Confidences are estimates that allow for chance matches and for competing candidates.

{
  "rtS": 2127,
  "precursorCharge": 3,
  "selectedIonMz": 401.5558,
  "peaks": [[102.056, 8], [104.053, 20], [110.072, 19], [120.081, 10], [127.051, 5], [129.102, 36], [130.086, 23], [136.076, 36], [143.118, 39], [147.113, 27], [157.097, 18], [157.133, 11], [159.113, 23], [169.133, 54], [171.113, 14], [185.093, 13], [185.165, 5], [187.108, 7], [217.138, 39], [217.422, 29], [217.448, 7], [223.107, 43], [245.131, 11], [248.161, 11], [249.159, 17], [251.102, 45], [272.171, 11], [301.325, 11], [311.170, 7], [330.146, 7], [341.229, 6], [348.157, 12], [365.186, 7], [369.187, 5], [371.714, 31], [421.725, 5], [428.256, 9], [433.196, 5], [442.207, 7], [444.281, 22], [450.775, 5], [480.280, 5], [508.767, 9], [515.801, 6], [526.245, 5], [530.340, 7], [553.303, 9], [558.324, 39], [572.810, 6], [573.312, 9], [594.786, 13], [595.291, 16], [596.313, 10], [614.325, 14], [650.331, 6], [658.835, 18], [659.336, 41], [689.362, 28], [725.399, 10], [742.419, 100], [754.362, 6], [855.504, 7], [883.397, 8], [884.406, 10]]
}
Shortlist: {"PSYIPDRVQK": "99%"}
Mods: none; Molecular formula: C54H87N15O16; Calculated monoisotopic mass: 1201.6455 Da; Mass error: +0.0 ppm; Intensity explained: 33%; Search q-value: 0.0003; Order not shown by the fragments: P5-D6, R7-Q9
Annotated peaks: 742.419 y6+, 136.076 Y immonium, 129.102 y1-H2O+, 371.714 y6++, 147.113 y1+, 130.086 y1-NH3+, 157.097 a2+, 185.093 b2+, 348.157 b3+, 596.313 int. PDRVQ, 725.399 y6-NH3+, 428.256 y7++, 553.303 y9++, 530.340 y4+, 855.504 y7+, 330.146 b3-H2O+, 369.187 int. PDR

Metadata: Species sampled: Mus musculus. Conditions of this sample: strain: C57BL/10J; extract: SDS lysate, MED FASP LysC and trypsin digest. Proteins were proteolysed with trypsin. Tandem mass spectra were obtained on Q Exactive HF by means of HCD fragmentation.